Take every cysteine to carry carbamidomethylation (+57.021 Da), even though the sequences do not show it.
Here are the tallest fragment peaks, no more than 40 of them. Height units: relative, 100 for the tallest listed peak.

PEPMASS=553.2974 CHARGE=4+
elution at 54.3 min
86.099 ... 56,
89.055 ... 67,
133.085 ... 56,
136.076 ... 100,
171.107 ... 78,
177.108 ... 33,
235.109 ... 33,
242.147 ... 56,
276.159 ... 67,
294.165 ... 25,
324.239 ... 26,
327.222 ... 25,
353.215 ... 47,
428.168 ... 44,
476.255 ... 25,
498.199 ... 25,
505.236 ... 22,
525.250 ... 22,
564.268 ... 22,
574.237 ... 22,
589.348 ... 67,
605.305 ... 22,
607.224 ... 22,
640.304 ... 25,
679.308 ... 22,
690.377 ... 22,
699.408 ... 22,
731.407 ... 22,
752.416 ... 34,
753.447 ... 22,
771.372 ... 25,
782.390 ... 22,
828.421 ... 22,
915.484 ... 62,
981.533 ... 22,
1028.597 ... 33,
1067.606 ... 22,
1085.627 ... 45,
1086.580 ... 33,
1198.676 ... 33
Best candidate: AVAIPSQDMVLGLYYLSLEK (confidence 90%)
Modified residues: none | Chemical formula: C102H164N22O30S | Calculated monoisotopic mass: 2209.1704 Da | Bonds covered: 7 of 19 | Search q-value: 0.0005 | Organism: Helicobacter pylori | Stretches of unproven order: A1-A3, I4-D8, M9-V10, L11-L13, L16-L18, E19-K20
Matched peaks:
86.099 ... 56 (immonium L/I),
89.055 ... 67 (none),
133.085 ... 56 (none),
136.076 ... 100 (immonium Y),
171.107 ... 78 (none),
177.108 ... 33 (none),
235.109 ... 33 (none),
242.147 ... 56 (b3),
276.159 ... 67 (y2),
294.165 ... 25 (none),
324.239 ... 26 (none),
327.222 ... 25 (none),
353.215 ... 47 (none),
428.168 ... 44 (none),
476.255 ... 25 (none),
498.199 ... 25 (none),
505.236 ... 22 (none),
525.250 ... 22 (none),
564.268 ... 22 (none),
574.237 ... 22 (none),
589.348 ... 67 (y5),
605.305 ... 22 (none),
607.224 ... 22 (none),
640.304 ... 25 (none),
679.308 ... 22 (none),
690.377 ... 22 (none),
699.408 ... 22 (none),
731.407 ... 22 (none),
752.416 ... 34 (y6),
753.447 ... 22 (none),
771.372 ... 25 (none),
782.390 ... 22 (b8),
828.421 ... 22 (none),
915.484 ... 62 (y7),
981.533 ... 22 (none),
1028.597 ... 33 (none),
1067.606 ... 22 (none),
1085.627 ... 45 (none),
1086.580 ... 33 (none),
1198.676 ... 33 (y10)

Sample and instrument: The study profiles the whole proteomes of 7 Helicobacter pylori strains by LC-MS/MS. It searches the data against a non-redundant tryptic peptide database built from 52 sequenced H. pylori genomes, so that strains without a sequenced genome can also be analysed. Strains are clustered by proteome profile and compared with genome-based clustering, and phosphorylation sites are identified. Sample conditions: organism: Helicobacter pylori. Proteins were cut into peptides with trypsin.